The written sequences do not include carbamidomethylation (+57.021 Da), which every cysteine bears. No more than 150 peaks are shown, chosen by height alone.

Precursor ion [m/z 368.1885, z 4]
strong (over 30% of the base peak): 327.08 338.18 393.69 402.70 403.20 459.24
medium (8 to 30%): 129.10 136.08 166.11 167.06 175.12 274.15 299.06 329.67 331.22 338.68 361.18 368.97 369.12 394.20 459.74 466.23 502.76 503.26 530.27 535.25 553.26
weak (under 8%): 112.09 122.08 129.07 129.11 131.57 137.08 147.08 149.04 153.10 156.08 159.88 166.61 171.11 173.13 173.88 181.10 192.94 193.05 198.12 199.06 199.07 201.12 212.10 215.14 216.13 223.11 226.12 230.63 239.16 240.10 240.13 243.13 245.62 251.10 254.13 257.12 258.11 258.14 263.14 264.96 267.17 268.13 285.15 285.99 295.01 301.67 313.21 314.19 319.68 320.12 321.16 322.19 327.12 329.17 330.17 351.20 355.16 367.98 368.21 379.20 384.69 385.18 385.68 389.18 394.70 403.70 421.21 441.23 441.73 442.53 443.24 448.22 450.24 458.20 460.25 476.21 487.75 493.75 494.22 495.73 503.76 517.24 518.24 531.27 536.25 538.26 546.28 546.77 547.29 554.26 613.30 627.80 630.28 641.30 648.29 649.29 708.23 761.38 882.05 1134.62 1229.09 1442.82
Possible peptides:
  SKYSSLEQSERR (prob. 99%)
Modified residues: none; Elemental formula: C60H100N20O23; Calculated monoisotopic mass: 1468.7270 Da; Precursor mass error: -1.4 ppm; Backbone bonds with an ion: 10 of 11; From protein: Snurportin-1 (SNUPN, O95149); Residues: 33-44; Taxon: Homo sapiens; Measured neutral mass: 1468.725 Da; Residues whose order the peaks leave open: S1-K2
Identified fragments: imm. R-NH3 112.09 | imm. Y 136.08 | imm. Y isotope 137.08 | y2++ 166.11 | y2++ isotope 166.61 | int SL-CO 173.13 | y1 175.12 | b3-H2O++ 181.10 | b2-H2O 198.12 | int SL 201.12 | int LE-CO 215.14 | b2 216.13 | int YS-CO 223.11 | y3++ 230.63 | int EQ-H2O 240.10 | int LE 243.13 | int YS 251.10 | int EQ 258.11 | b5-H2O++ 268.13 | y4++ 274.15 | y2-H2O 313.21 | y2-NH3 314.19 | y5-H2O++ 329.17 | y5-NH3++ 329.67 | y5-NH3++ isotope 330.17 | y2 331.22 | y5++ 338.18 | y5++ isotope 338.68 | b3-H2O 361.18 | b3 379.20 | y6-H2O++ 393.69 | y6-H2O++ isotope 394.20 | y6-H2O++ 2nd isotope 394.70 | y6++ 402.70 | y6++ isotope 403.20 | y6++ 2nd isotope 403.70 | y3-NH3 443.24 | b4-H2O 448.22 | y7-H2O++ 450.24 | y7++ 459.24 | y7++ isotope 459.74 | y7++ 2nd isotope 460.25 | b4 466.23 | y8-H2O++ 493.75 | y8++ 502.76 | y8++ isotope 503.26 | y8++ 2nd isotope 503.76 | y4-NH3 530.27 | y4-NH3 isotope 531.27 | b5-H2O 535.25 | b5-H2O isotope 536.25 | y9++ 546.28 | y9++ isotope 546.77 | y4 547.29 | b5 553.26 | b5 isotope 554.26 | y10++ 627.80

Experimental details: The analysed material came from Homo sapiens. Proteolytic enzyme: trypsin. The fragments were produced by HCD.